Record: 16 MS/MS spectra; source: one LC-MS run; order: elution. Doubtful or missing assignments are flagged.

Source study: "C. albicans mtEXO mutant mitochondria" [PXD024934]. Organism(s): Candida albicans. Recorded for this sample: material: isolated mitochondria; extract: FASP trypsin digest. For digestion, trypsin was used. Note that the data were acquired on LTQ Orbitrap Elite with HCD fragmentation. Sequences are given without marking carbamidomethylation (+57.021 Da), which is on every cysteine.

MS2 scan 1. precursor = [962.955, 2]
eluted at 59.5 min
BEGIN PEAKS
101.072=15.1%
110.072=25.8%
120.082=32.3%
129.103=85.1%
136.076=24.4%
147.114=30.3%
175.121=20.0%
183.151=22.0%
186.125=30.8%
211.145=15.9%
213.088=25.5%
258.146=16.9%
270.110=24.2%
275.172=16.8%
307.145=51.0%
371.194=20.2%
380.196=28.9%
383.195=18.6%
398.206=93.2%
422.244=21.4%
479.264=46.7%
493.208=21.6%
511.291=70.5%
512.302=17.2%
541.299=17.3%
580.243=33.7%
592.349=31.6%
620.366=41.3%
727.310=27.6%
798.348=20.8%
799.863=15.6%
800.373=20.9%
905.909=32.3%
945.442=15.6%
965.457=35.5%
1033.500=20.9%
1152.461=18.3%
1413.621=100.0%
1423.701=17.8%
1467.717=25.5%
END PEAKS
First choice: IPDGKPENQFAFSGECK isolated at M+1 99%
From protein: Inorganic pyrophosphatase (IPP1, P83777)
Measured neutral mass: 1923.895 Da (M+1 peak)
Stretches of unproven order: P6-F10, G14-E15
Fragment assignments: 101.072 imm(Q) | 120.082 imm(F) | 129.103 y1-18 | 147.114 y1 | 183.151 a2 | 186.125 int GK | 211.145 b2 | 213.088 int PD | 270.110 int PDG | 307.145 y2 | 383.195 b4 | 398.206 int PDGK | 493.208 y4 | 511.291 b5 | 580.243 y5 | 727.310 y6 | 798.348 y7 | 799.863 y14^2+ | 800.373 b15-18^2+ | 905.909 y16^2+ | 1413.621 y12

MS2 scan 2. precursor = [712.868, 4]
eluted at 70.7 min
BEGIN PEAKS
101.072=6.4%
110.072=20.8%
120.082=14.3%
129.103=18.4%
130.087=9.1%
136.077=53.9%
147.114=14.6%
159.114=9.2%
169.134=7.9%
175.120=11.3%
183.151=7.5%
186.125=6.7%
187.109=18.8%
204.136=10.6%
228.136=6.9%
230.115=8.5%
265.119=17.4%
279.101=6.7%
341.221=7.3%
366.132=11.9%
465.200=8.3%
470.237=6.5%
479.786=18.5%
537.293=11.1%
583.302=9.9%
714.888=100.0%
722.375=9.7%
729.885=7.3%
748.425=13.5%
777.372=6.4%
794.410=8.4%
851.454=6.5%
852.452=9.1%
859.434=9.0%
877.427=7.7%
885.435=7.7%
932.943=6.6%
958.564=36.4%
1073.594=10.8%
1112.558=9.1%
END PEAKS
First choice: EYPVLHGDHVIETAGTGLVHNAPAHGR isolated at M+1 90%
From protein: isoleucine--tRNA ligase (CAALFM_CR03400WA, A0A1D8PSG5)
Measured neutral mass: 2847.443 Da (M+1 peak)
Stretches of unproven order: E1-Y2, P3-I11, T13-V19, N21-A22, P23-G26
Fragment assignments: 110.072 imm(H) | 136.077 imm(Y) | 175.120 y1 | 230.115 int TAG | 265.119 a2 | 537.293 y5 | 722.375 y7 | 729.885 y15^2+ | 794.410 y16^2+ | 852.452 y25^3+ | 859.434 y8

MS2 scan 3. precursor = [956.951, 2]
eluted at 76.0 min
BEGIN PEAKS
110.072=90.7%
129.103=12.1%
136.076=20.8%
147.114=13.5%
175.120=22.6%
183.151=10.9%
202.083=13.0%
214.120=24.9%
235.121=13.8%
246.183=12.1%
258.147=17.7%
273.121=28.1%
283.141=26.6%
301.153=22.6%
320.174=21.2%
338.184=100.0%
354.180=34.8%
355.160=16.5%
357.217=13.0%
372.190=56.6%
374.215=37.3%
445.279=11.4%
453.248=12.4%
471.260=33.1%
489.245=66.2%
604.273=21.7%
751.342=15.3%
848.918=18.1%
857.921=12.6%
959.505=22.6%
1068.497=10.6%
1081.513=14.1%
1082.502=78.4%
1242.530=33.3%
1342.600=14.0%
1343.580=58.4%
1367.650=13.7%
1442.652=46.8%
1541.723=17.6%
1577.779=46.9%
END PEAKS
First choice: VNSAVVTCPAYFN[Deamidated]DAQR 99%
From protein: Heat shock protein SSC1, mitochondrial (SSC1, P83784)
Measured neutral mass: 1911.887 Da
Stretches of unproven order: V1-N2, P9-Y11, A15-Q16
Fragment assignments: 136.076 imm(Y) | 175.120 y1 | 202.083 int NS | 214.120 b2 | 258.147 int SAV | 273.121 int NSA | 283.141 b3-18 | 301.153 b3 | 354.180 b4-18 | 355.160 b4-17 | 357.217 int SAVV | 372.190 b4 | 374.215 y3 | 453.248 b5-18 | 471.260 b5 | 489.245 y4 | 604.273 y5 | 751.342 y6 | 1082.502 y9 | 1242.530 y10 | 1343.580 y11 | 1442.652 y12 | 1541.723 y13

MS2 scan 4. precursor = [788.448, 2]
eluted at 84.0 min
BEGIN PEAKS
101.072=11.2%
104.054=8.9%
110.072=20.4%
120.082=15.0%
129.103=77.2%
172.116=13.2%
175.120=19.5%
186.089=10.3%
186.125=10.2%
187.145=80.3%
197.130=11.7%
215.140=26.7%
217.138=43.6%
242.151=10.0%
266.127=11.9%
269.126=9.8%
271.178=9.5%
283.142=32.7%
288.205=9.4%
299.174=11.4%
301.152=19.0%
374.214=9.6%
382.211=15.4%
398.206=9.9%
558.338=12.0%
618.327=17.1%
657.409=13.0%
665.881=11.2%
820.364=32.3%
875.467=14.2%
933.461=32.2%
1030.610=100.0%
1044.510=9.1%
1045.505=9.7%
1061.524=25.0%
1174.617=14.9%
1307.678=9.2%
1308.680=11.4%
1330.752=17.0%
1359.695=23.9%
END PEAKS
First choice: MIN[Deamidated]GKPLYVALAQR isolated at M+1 70%; alternatively something unlisted 30%
Measured neutral mass: 1574.881 Da (M+1 peak)
Fragment assignments: 101.072 imm(Q) | 104.054 imm(M) | 175.120 y1 | 217.138 a2 | 301.152 int N[Deamidated]GK | 374.214 y3 | 398.206 int N[Deamidated]GKP | 558.338 y5 | 657.409 y6 | 665.881 y12^2+ | 1030.610 y9 | 1330.752 y12

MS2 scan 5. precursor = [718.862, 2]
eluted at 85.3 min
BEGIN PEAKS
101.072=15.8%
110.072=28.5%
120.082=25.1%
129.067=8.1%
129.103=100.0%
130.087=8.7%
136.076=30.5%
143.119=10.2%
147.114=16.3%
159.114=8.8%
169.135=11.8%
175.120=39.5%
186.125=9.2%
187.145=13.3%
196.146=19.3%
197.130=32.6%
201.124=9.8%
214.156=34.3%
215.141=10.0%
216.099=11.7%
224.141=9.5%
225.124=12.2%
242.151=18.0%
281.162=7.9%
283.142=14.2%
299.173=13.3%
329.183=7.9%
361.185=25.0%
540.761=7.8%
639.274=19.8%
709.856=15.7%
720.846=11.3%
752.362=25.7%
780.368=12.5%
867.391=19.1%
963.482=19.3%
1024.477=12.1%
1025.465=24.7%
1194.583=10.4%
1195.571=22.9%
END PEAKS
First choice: QLGLGTN[Deamidated]IYDADR 95%
Measured neutral mass: 1435.709 Da
Stretches of unproven order: Q1-L2, G5-T6, Y9-D10, A11-D12
Fragment assignments: 101.072 a1 | 136.076 imm(Y) | 175.120 y1 | 214.156 a2 | 224.141 b2-18 | 225.124 b2-17 | 242.151 b2 | 281.162 b3-18 | 299.173 b3 | 329.183 int GLGT | 361.185 y3 | 639.274 y5 | 709.856 precursor-18^2+ | 752.362 y6 | 867.391 y7 | 1025.465 y9 | 1195.571 y11

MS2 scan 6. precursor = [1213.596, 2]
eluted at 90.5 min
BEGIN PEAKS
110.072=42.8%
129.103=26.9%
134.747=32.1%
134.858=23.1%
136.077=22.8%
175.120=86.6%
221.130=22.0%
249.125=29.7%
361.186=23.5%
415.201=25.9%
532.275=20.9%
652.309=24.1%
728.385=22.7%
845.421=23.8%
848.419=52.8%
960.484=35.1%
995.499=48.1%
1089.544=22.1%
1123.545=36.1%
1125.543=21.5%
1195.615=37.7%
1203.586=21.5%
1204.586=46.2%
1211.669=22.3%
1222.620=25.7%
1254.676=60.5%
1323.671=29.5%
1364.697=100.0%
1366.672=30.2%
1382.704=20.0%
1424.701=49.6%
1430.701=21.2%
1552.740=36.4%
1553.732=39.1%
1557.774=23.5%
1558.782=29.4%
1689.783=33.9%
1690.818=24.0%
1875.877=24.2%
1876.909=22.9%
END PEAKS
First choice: TFTTVADHQTTVQFPVYQGER isolated at M+1 90%
From protein: Hsp70 chaperone Ssb (SSB1, Q5A397)
Measured neutral mass: 2425.177 Da (M+1 peak)
Stretches of unproven order: T1-F2, T3-V5, A6-D7, H8-Q9, P15-V16, Y17-Q18, G19-E20
Fragment assignments: 110.072 imm(H) | 136.077 imm(Y) | 175.120 y1 | 221.130 a2 | 249.125 b2 | 361.186 y3 | 532.275 b5-18 | 652.309 y5 | 845.421 y14^2+ | 848.419 y7 | 995.499 y8 | 1123.545 y9 | 1203.586 b11 | 1204.586 precursor-17^2+ | 1222.620 y10 | 1323.671 y11 | 1424.701 y12 | 1430.701 b13 | 1875.877 y16

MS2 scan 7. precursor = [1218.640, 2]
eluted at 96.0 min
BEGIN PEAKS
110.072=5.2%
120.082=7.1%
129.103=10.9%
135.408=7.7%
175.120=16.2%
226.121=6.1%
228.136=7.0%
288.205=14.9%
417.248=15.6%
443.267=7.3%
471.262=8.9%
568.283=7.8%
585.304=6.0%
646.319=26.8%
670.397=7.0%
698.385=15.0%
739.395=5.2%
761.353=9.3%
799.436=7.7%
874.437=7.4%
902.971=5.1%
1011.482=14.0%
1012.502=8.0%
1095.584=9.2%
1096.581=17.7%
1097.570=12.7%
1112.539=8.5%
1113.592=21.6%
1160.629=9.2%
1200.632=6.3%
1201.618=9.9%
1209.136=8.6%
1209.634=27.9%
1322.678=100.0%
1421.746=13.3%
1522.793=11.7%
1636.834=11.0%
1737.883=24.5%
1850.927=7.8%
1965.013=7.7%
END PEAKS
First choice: DKGGINITNTVPLTHLDNDEIR isolated at M+1 99%
From protein: GTP-binding protein (DRG1, Q5A779)
Measured neutral mass: 2435.265 Da (M+1 peak)
Stretches of unproven order: G3-I5, P12-L13, N18-D19
Fragment assignments: 110.072 imm(H) | 175.120 y1 | 226.121 b2-18 | 228.136 int IN | 288.205 y2 | 417.248 y3 | 443.267 a5 | 471.262 b5 | 568.283 b6-17 | 585.304 b6 | 646.319 y5 | 698.385 b7 | 761.353 y6 | 799.436 b8 | 874.437 y7 | 1011.482 y8 | 1095.584 b11-18 | 1096.581 y20^2+ | 1112.539 y9 | 1113.592 b11 | 1160.629 y21^2+ | 1209.136 precursor-18^2+ | 1209.634 precursor-17^2+ | 1322.678 y11 | 1421.746 y12 | 1522.793 y13 | 1636.834 y14 | 1737.883 y15 | 1965.013 y17

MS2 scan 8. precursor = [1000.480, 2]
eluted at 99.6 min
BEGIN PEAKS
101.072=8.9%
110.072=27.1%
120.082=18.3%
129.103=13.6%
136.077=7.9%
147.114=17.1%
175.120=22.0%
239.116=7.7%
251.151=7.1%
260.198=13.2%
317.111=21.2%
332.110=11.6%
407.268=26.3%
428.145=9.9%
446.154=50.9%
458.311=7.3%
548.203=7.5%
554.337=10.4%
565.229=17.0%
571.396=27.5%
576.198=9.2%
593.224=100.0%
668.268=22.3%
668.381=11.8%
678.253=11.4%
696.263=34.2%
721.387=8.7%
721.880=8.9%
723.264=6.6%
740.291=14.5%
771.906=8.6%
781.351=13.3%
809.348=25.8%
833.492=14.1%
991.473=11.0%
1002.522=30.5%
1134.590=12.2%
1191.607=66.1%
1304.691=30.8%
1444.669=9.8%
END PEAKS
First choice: STN[Ammonia-loss]GDTHLGGEDFDIALVR 70%; alternatively something unlisted 30%
Measured neutral mass: 1998.945 Da
Fragment assignments: 110.072 imm(H) | 120.082 imm(F) | 175.120 y1 | 239.116 int TH | 251.151 int HL | 458.311 y4 | 571.396 y5 | 668.268 a7 | 678.253 b7-18 | 696.263 b7 | 771.906 y14^2+ | 781.351 a8 | 809.348 b8 | 833.492 y7 | 991.473 precursor-18^2+ | 1134.590 y10 | 1191.607 y11 | 1304.691 y12

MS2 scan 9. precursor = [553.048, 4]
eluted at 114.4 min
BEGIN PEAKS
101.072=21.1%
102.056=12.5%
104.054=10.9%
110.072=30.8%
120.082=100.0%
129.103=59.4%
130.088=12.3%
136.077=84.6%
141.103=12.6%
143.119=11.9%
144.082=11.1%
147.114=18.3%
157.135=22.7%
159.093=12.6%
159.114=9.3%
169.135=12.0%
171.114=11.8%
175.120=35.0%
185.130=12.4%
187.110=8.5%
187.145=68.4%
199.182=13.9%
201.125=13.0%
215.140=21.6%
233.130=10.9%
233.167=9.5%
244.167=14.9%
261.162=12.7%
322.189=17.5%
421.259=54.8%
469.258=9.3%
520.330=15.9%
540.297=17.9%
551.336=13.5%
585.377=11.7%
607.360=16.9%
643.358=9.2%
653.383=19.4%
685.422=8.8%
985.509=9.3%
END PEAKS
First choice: TLLMKPYEFVNDLENRPK isolated at M+2 90%
From protein: Bromo domain-containing protein (CAALFM_C504640CA, A0A1D8PP04)
Measured neutral mass: 2208.163 Da (M+2 peak)
Stretches of unproven order: T1-L2, L3-V10, N11-L13, E14-R16
Fragment assignments: 102.056 imm(E) | 104.054 imm(M) | 120.082 imm(F) | 129.103 y1-18 | 130.088 y1-17 | 136.077 imm(Y) | 147.114 y1 | 187.145 a2 | 215.140 b2 | 244.167 y2 | 643.358 y5 | 985.509 y8

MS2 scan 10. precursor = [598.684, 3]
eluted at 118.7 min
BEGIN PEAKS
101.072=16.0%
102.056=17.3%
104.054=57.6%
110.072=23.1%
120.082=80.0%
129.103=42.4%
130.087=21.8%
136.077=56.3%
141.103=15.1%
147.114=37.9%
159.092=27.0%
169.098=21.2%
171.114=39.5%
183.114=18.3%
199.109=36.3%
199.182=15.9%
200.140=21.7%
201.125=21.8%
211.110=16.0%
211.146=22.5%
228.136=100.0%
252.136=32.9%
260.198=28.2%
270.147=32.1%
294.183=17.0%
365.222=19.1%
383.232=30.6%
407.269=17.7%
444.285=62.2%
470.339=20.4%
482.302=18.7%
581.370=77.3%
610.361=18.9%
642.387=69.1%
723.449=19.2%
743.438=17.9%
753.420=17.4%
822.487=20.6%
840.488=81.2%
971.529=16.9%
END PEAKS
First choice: LNIPATIVMPTPTPSIK isolated at M+1 99%
From protein: Threonine dehydratase (ILV1, Q59P56)
Measured neutral mass: 1793.030 Da (M+1 peak)
Stretches of unproven order: L1-N2, I3-T6, P12-T13, P14-S15
Fragment assignments: 104.054 imm(M) | 129.103 y1-18 | 130.087 y1-17 | 141.103 int PA-28 | 147.114 y1 | 169.098 int PA | 171.114 int PT-28 | 183.114 int SI-18 | 199.109 int PT | 200.140 a2 | 201.125 int SI | 211.110 b2-17 | 211.146 int IP | 228.136 b2 | 252.136 int PAT-18 | 260.198 y2 | 270.147 int PAT | 383.232 int IPAT | 444.285 y4 | 482.302 int PATIV | 610.361 b6 | 642.387 y6 | 723.449 b7 | 743.438 y7 | 840.488 y8 | 971.529 y9

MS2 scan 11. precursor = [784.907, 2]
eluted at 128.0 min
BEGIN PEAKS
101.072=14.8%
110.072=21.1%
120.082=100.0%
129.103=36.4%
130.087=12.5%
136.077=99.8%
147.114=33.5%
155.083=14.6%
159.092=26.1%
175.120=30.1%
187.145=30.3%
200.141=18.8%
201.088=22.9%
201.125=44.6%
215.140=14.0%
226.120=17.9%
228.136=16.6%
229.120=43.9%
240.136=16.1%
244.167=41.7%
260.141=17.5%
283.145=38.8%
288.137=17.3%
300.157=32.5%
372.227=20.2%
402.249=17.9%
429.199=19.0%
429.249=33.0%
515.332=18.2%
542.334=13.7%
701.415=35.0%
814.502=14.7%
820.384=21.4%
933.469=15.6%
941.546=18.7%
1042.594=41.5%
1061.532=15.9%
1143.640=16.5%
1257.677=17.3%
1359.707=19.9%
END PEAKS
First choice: YFNTNNLWINLR isolated at M+1 99%
From protein: UTP--glucose-1-phosphate uridylyltransferase (UGP1, Q59KI0)
Measured neutral mass: 1567.799 Da (M+1 peak)
Stretches of unproven order: Y1-F2, N10-L11
Fragment assignments: 120.082 imm(F) | 136.077 imm(Y) | 159.092 imm(W) | 175.120 y1 | 200.141 int NL-28 | 228.136 int NL | 283.145 a2 | 402.249 y3 | 515.332 y4 | 701.415 y5 | 814.502 y6 | 1042.594 y8 | 1143.640 y9 | 1257.677 y10

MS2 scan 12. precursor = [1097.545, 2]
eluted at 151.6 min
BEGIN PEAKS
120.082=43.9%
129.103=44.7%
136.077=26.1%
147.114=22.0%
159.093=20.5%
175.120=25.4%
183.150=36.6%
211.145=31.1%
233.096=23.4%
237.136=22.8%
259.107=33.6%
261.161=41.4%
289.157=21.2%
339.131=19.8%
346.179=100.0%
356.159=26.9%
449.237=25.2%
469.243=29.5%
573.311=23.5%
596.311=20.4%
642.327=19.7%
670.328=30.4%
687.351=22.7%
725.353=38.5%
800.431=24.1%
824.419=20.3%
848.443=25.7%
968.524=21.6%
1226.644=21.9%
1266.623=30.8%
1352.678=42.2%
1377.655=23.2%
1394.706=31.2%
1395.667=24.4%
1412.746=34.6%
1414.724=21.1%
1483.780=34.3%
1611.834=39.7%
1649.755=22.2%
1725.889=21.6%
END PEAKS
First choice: none found
Measured neutral mass: 2193.075 Da

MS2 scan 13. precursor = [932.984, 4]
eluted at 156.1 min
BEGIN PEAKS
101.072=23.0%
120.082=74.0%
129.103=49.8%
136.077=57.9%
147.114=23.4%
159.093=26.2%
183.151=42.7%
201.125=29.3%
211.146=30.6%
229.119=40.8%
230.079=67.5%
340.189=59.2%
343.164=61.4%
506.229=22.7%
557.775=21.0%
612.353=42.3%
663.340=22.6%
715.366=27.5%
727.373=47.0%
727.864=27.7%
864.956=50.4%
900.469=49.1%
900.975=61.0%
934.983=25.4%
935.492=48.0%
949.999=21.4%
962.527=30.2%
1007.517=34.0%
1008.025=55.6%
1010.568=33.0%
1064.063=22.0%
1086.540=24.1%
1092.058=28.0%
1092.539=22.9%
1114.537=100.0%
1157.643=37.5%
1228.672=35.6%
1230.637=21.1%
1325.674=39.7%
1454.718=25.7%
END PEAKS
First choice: LDAGMRPGSTQPLEFLDVAGGTGDIAFGLLDHAEKK isolated at M+2 90%
From protein: 2-methoxy-6-polyprenyl-1,4-benzoquinol methylase, mitochondrial (COQ5, Q59ZE2)
Measured neutral mass: 3727.907 Da (M+2 peak)
Stretches of unproven order: L1-D2, A3-Q11, P12-F15, G20-I25, G28-L30, H32-K35
Fragment assignments: 101.072 imm(Q) | 120.082 imm(F) | 129.103 y1-18 | 147.114 y1 | 183.151 int PL-28 | 201.125 a2 | 211.146 int PL | 229.119 b2 | 340.189 int PLE | 343.164 int PGST | 557.775 b11^2+ | 612.353 y5 | 715.366 int PLEFLD | 727.373 y6 | 864.956 y17^2+ | 900.469 y18^2+ | 900.975 y18^2+ iso1 | 949.999 y19^2+ | 1007.517 y20^2+ | 1008.025 y20^2+ iso1 | 1010.568 y9 | 1064.063 y21^2+ | 1086.540 a11 | 1114.537 b11 | 1157.643 y10 | 1228.672 y11

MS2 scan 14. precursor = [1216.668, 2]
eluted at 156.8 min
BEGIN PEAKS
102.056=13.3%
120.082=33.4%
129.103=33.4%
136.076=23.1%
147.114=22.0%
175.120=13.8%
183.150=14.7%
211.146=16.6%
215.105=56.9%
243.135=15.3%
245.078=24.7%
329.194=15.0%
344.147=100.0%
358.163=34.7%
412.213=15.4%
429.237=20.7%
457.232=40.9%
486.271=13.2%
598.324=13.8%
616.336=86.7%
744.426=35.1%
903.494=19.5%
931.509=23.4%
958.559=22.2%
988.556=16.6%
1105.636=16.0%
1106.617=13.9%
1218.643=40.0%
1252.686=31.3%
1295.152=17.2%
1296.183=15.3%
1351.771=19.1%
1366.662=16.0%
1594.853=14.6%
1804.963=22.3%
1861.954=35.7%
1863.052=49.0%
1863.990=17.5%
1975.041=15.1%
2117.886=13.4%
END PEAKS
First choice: VDEILGPLNEVFFTIKPSEGVK isolated at M+1 99%
From protein: H/ACA ribonucleoprotein complex subunit (GAR1, A0A1D8PF56)
Measured neutral mass: 2431.321 Da (M+1 peak)
Stretches of unproven order: V1-D2, G6-L8, N9-E10, T14-I15, P17-V21
Fragment assignments: 102.056 imm(E) | 120.082 imm(F) | 129.103 y1-18 | 147.114 y1 | 183.150 int PL-28 | 211.146 int PL | 215.105 b2 | 243.135 int EI | 245.078 int DE | 344.147 b3 | 358.163 int DEI | 429.237 a4 | 457.232 b4 | 598.324 y6-18 | 616.336 y6 | 744.426 y7 | 931.509 y17^2+ | 958.559 y9 | 1105.636 y10 | 1252.686 y11 | 1351.771 y12 | 1594.853 y14

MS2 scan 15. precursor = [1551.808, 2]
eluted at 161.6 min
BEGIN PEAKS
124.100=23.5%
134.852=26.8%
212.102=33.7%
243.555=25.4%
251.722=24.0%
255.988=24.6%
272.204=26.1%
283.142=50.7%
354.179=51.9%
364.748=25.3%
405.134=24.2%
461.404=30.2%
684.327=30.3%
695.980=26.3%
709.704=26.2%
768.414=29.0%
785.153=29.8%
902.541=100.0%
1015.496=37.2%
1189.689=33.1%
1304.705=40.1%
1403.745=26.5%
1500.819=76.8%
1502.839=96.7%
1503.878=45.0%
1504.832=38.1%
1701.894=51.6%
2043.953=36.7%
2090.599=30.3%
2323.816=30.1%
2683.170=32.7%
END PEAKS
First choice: AAADYAPNAAVCIISNPVN[Deamidated]STVPIVAEVFK 60%; alternatively something unlisted 40%
Measured neutral mass: 3101.601 Da
Fragment assignments: 283.142 int APN | 354.179 int APNA | 902.541 y8 | 1015.496 b11 | 1189.689 y11 | 1304.705 y12 | 1500.819 y14 | 1701.894 y16

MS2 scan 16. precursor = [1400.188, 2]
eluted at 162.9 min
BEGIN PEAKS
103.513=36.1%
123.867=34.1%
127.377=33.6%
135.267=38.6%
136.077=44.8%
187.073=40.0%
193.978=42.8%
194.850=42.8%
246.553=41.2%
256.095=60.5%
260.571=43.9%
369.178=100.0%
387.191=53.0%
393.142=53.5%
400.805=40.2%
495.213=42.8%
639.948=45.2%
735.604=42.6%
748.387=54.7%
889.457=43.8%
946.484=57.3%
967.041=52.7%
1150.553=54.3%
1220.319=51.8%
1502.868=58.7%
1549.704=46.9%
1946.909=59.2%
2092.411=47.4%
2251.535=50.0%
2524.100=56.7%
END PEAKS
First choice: DASILPGAGAFWLSCNNYLLQSDASK isolated at M+1 40%; alternatively DASILPGAGAFWLSCNN[Deamidated]YLLQSDASK 10%; alternatively DASILPGAGAFWLSCN[Deamidated]NYLLQSDASK 10%; alternatively something unlisted 40%
Measured neutral mass: 2798.361 Da (M+1 peak)
Fragment assignments (best match): 136.077 imm(Y) | 187.073 b2 | 256.095 b3-18 | 369.178 b4-18 | 387.191 b4 | 748.387 y7